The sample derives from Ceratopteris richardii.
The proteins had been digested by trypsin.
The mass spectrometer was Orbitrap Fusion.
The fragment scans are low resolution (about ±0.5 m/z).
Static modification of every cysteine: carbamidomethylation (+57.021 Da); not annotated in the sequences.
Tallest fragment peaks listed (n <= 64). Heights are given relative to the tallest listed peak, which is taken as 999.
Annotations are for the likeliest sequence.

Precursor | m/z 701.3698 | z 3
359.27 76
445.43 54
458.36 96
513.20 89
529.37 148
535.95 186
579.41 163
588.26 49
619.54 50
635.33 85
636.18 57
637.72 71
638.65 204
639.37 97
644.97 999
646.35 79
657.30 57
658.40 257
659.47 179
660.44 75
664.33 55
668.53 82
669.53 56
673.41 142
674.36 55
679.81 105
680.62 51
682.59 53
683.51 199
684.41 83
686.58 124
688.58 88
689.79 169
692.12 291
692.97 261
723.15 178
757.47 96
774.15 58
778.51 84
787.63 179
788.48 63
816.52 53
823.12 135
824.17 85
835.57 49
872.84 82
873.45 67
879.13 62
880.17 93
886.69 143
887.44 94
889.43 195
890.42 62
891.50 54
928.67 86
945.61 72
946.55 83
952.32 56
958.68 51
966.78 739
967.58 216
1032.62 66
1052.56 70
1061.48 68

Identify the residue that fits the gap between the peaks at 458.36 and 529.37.
Measured gap 71.01 versus residue mass 71.04: a match to alanine (A).

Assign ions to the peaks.
y3 +IAR = 359.27, y4 +V = 458.36, y5 +A = 529.37, y6 +E = 658.40, y7 +V = 757.47, y10^2+ +PSE = 535.95, y11^2+ +S = 579.41, y17^2+ = 966.78, y17^3+ = 644.97, y18^3+ +A = 668.53, b8 = 945.61, b9 +S = 1032.62, b12^2+ +PSE = 673.41, b13^2+ +V = 723.15, b14^2+ +E = 787.63, b15^2+ +A = 823.12, y10-18 = 1052.56, b12-18^2+ = 664.33, b14-18^2+ = 778.51

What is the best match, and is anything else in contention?
#1 VAPTYHLYSPSEVEAVIAR (confidence 99%)

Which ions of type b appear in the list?
b8, b9, b12, b13, b14 and b15.